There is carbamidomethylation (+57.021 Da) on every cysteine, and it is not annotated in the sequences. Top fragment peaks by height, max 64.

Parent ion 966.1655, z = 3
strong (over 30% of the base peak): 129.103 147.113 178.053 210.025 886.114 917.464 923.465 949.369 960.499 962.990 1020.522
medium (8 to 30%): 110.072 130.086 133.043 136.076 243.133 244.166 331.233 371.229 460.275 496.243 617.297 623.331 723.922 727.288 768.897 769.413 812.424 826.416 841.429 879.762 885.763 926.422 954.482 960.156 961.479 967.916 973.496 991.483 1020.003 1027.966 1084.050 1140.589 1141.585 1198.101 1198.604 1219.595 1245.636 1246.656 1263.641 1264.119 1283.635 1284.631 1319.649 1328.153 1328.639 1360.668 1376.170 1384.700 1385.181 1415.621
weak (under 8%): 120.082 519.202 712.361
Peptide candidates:
1) KLEMDLKDLEAHIDSANKNRDEAIK, 0.99
Molecular formula: C122H206N36O43S
Backbone bonds with an ion: 15 of 24
Source protein: Myosin-9 (MYH9, P35579)
Protein's organism: Homo sapiens
Neutral mass: 2895.475 Da
What each peak is: 110.072 is Imm-H | 129.103 is y(1)-H2O | 130.086 is y(1)-NH3 | 147.113 is y(1) | 243.133 is internal-LE | 331.233 is y(3) | 371.229 is b(3) | 460.275 is y(4) | 617.297 is b(5) | 623.331 is y(11)²⁺ | 712.361 is b(12)²⁺ | 768.897 is b(13)²⁺ | 826.416 is b(14)²⁺ | 841.429 is y(15)²⁺ | 885.763 is y(23)³⁺ | 923.465 is y(24)³⁺ | 960.156 is p-H2O³⁺ | 960.499 is p-NH3³⁺ | 973.496 is b(8) | 1020.003 is y(18)²⁺ | 1084.050 is y(19)²⁺ | 1140.589 is y(20)²⁺ | 1141.585 is y(10)-NH3 | 1198.101 is y(21)²⁺ | 1198.604 is b(10)-NH3 | 1245.636 is y(11) | 1263.641 is y(22)²⁺ | 1283.635 is b(22)²⁺ | 1319.649 is y(23)-NH3²⁺ | 1328.153 is y(23)²⁺ | 1360.668 is y(12) | 1376.170 is y(24)-NH3²⁺ | 1384.700 is y(24)²⁺

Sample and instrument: The biological material was derived from Homo sapiens. Experimental condition: strain: HUVEC; material: endothelial cell lysate immunoprecipitate; treatment: VEGF; time: 60 min; method: nanoLC-MS/MS Q Exactive, label-free DDA. Digestion enzyme: trypsin. The spectra were recorded with HCD fragmentation.